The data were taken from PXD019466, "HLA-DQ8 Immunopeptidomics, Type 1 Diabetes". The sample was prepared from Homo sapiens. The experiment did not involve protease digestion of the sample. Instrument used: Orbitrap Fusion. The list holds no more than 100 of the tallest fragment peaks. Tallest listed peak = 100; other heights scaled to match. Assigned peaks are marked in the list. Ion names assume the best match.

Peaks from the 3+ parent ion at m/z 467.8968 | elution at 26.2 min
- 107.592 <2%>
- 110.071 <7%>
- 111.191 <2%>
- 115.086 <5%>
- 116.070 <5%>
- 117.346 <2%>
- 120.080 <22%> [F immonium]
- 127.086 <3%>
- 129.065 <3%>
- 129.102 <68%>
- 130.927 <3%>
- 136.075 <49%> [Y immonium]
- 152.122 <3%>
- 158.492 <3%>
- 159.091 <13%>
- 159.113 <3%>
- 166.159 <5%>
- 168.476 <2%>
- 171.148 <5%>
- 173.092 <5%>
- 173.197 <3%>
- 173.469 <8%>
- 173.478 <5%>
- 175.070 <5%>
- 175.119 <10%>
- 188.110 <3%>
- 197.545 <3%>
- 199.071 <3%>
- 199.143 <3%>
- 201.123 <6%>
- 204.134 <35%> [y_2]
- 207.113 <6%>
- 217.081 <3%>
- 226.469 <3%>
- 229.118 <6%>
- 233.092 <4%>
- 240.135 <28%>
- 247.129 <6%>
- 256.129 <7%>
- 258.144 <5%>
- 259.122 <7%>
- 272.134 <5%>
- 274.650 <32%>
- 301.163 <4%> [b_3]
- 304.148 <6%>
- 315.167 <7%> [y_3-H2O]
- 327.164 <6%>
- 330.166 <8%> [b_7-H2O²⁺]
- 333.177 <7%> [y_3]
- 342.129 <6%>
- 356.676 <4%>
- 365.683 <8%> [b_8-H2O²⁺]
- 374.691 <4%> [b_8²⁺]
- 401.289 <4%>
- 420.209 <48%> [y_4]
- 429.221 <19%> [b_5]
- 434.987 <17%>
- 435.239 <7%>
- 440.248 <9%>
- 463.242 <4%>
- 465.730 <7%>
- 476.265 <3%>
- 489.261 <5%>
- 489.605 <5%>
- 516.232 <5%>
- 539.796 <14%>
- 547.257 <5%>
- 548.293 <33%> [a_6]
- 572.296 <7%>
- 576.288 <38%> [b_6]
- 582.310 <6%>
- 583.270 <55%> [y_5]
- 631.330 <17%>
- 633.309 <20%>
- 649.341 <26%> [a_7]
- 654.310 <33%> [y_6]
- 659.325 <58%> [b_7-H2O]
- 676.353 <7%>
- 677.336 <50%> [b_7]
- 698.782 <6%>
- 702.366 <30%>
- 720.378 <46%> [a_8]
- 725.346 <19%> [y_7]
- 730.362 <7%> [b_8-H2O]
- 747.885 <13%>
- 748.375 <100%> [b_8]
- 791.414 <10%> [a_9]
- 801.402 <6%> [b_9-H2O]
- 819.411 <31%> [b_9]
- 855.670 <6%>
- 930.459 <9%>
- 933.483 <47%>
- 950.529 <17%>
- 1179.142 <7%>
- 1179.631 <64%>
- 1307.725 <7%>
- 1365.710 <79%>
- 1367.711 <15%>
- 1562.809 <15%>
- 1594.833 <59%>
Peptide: SGRAGFTAAYSEKG, confident, 99%
PTMs: none | Chemical formula: C60H92N18O21 | Theoretical neutral mass: 1400.6684 Da | Matched intensity: 46% | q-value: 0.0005 | Protein: Cation-independent mannose-6-phosphate receptor (IGF2R, P11717) | Protein positions: 1533-1546 | Taxon: Homo sapiens | Measured neutral mass: 1400.669 Da